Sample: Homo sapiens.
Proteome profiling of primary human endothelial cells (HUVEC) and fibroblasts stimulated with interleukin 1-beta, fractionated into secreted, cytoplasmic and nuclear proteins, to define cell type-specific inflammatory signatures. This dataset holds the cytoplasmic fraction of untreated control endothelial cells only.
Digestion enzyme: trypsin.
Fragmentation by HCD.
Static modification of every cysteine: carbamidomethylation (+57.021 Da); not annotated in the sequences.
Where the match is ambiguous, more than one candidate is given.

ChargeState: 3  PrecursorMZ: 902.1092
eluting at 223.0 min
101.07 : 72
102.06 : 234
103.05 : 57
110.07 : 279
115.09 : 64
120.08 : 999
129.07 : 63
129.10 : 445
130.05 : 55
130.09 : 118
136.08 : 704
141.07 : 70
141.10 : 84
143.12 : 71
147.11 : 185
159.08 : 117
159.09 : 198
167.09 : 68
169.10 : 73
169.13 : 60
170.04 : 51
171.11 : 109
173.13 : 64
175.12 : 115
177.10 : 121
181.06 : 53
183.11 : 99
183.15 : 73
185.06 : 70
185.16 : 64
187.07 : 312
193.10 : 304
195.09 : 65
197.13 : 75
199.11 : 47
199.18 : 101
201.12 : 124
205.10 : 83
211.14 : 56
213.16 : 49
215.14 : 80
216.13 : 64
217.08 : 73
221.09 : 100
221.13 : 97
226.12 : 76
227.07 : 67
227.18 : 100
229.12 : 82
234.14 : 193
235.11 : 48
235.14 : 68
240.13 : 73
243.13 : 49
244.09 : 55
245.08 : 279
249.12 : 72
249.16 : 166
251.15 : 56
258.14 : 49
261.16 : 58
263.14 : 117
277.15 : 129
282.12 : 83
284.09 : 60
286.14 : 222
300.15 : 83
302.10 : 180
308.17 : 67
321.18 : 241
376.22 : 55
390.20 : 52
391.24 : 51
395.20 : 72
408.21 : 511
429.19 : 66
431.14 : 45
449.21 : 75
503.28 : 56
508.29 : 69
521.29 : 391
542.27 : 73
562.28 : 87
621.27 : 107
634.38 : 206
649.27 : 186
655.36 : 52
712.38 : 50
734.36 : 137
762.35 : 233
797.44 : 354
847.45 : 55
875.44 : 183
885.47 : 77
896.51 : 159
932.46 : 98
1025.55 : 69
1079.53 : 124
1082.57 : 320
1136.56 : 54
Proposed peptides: {"GYFSGHILGFGEDELGEVYILSSSK": "99%"}
Mods: none
Backbone bonds with an ion: 17 of 24
Protein match: Hedgehog-interacting protein (HHIP, Q96QV1)
Protein positions: 545-569
Taxon: Homo sapiens
Peaks accounted for: imm. F = 120.08; imm. Y = 136.08; y4 = 408.21; y1-18 = 129.10; y5 = 521.29; y7 = 797.44; y10 = 1082.57; int(GE) = 187.07; a2 = 193.10; imm. H = 110.07; int(ED) = 245.08; y3 = 321.18; imm. E = 102.06; b7 = 762.35; int(GEV) = 286.14; y6 = 634.38; y2 = 234.14; b6 = 649.27; y1 = 147.11; b8 = 875.44; int(GED) = 302.10; int(YI-28) = 249.16; y8 = 896.51; a7 = 734.36; int(YI) = 277.15; int(LS) = 201.12; b10 = 1079.53; int(GF-28) = 177.10; y1-17 = 130.09; int(VY) = 263.14; int(GE-28) = 159.08; int(LG) = 171.11; a6 = 621.27; int(IL-28) = 199.18; b2 = 221.09; int(IL) = 227.18; int(LS-18) = 183.11; b9 = 932.46; int(ELG) = 300.15; int(GF) = 205.10; int(SGH) = 282.12; int(EV) = 229.12; int(EL-28) = 215.14; int(ED-28) = 217.08; int(SGHI) = 395.20; int(LG-28) = 143.12; y9 = 1025.55; int(VY-28) = 235.14; int(GH-28) = 167.09; int(ED-18) = 227.07; int(GHI) = 308.17; int(FSGH) = 429.19; int(GH) = 195.09; y2-18 = 216.13; int(LS-28) = 173.13; int(GED-18) = 284.09; y5-18 = 503.28; int(HI) = 251.15; a8 = 847.45; int(VYI) = 376.22; b11 = 1136.56; y4-18 = 390.20; int(EL) = 243.13; int(FS) = 235.11; int(GEDE) = 431.14